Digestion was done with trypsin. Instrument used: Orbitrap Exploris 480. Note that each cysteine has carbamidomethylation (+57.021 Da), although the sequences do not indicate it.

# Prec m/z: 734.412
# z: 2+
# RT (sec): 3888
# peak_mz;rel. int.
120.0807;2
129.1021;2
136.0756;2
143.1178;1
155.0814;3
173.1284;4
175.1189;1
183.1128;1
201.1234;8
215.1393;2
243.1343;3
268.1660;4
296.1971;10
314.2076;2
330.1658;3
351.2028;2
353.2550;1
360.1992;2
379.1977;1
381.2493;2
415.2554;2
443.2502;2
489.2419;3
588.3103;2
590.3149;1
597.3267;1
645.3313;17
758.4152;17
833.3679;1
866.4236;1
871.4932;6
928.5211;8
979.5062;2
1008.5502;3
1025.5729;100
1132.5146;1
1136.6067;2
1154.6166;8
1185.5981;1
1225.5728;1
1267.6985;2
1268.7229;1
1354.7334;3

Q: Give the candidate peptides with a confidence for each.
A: ISLEPGILGVEANR (confident)

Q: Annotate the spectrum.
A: 155.08 = internal PG, 173.13 = a(2), 175.12 = y(1), 183.11 = b(2)-H2O, 201.12 = b(2), 215.14 = internal LE-CO, 243.13 = internal LE, 268.17 = internal PGI, 296.20 = b(3)-H2O, 314.21 = b(3), 330.17 = internal SLE, 360.20 = y(3), 381.25 = internal PGIL, 415.26 = a(4), 443.25 = b(4), 489.24 = y(4), 588.31 = y(5), 597.33 = b(6), 645.33 = y(6), 758.42 = y(7), 871.49 = y(8), 928.52 = y(9), 1008.55 = y(10)-NH3, 1025.57 = y(10), 1136.61 = y(11)-H2O, 1154.62 = y(11), 1267.70 = y(12), 1354.73 = y(13)

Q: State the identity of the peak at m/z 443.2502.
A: The ion b(4) gives the peak at m/z 443.2502; it corresponds to the first 4 residues (ISLE), charge 1+.

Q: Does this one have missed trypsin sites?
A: No.